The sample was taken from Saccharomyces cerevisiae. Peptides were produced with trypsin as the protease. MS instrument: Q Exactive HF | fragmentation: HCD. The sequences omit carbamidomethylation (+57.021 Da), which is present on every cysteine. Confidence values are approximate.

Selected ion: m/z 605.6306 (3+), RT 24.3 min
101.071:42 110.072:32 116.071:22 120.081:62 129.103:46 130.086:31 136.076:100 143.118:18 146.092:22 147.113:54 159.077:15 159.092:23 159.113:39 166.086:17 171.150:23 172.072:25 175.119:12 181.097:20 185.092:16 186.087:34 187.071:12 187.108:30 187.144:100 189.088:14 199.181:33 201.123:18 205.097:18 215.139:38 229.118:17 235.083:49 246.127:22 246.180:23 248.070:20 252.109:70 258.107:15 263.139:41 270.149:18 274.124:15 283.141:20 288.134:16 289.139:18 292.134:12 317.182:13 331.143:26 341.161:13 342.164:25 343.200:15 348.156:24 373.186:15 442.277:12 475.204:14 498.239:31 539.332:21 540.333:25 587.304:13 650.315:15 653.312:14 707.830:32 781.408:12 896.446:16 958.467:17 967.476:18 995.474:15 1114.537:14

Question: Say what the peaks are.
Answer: 147.113 y1 | 246.180 y2 | 653.312 y5 | 781.408 y6 | 896.446 y7 | 967.476 y8 | 1114.537 y9 | 650.315 y11(2+) | 707.830 y12(2+) | 187.108 b2 | 587.304 b6 | 129.103 y1-H2O | 130.086 y1-NH3 | 270.149 b3-H2O | 159.113 a2 | 120.081 F immonium | 136.076 Y immonium

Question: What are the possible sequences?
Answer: VSTIDANFADKYDEVK
Match probability: 99%

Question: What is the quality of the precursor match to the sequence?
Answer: Error in ppm: -1.9 (calculated m/z 605.6317).

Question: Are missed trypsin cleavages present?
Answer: Yes; the enzyme missed 1, after K11.

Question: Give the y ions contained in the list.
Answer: y1, y2, y5, y6, y7, y8, y9, y11 and y12.

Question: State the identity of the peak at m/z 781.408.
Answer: For m/z 781.408, the assignment is y6: the last 6 residues (KYDEVK), charge 1+.